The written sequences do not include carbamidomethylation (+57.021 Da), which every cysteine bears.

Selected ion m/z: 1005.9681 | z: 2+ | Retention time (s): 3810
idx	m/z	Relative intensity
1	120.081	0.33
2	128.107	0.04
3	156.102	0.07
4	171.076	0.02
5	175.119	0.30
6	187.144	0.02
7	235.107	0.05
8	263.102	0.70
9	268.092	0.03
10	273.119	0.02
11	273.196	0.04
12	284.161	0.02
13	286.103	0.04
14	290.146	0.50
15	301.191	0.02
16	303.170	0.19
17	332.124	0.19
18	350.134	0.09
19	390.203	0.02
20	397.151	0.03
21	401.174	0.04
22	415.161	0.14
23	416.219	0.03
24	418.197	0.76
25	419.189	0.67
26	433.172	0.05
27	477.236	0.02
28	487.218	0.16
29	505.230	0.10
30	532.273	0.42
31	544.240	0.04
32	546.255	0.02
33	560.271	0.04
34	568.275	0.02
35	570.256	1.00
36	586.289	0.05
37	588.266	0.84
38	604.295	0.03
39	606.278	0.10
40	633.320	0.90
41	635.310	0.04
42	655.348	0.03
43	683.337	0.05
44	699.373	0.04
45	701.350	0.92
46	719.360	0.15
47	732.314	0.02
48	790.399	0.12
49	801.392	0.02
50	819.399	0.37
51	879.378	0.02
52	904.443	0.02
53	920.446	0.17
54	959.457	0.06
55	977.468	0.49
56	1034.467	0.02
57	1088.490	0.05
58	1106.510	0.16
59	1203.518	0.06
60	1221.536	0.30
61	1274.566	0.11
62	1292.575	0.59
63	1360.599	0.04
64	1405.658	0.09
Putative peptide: [Acetyl]-LFDSTIADEGTWTLEDR
Match confidence: 99%
Elemental formula: C88H131N21O33
Monoisotopic mass: 2009.9218 Da
Error: -0.1 ppm
Explained intensity: 84%
Species: Homo sapiens
Measured neutral mass: 2009.922 Da
Annotation: 701.350 (b6-H2O+); 633.320 (y5+); 588.266 (b5-H2O+); 418.197 (b3+); 263.102 (int. FD); 419.189 (y3+); 1292.575 (y11+); 290.146 (y2+); 977.468 (y8+); 532.273 (y4+); 819.399 (y6+); 120.081 (F immonium); 1221.536 (y10+); 175.119 (y1+); 332.124 (int. FDS-H2O); 303.170 (b2+); 920.446 (y7+); 487.218 (b4-H2O+); 1106.510 (y9+); 719.360 (b6+); 790.399 (b7+); 1274.566 (y11-H2O+); 505.230 (b4+); 606.278 (b5+); 1405.658 (y12+); 350.134 (int. FDS); 156.102 (b1+); 959.457 (y8-H2O+); 1203.518 (y10-H2O+); 235.107 (int. FD-CO); 128.107 (a1+); 401.174 (y3-H2O+); 1360.599 (b12-H2O+); 1034.467 (b9+); 477.236 (a4+); 801.392 (y6-H2O+); 390.203 (a3+); 273.119 (y2-NH3+)

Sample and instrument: Sample organism: Homo sapiens. For digestion, trypsin was used. MS2 fragmentation method: HCD.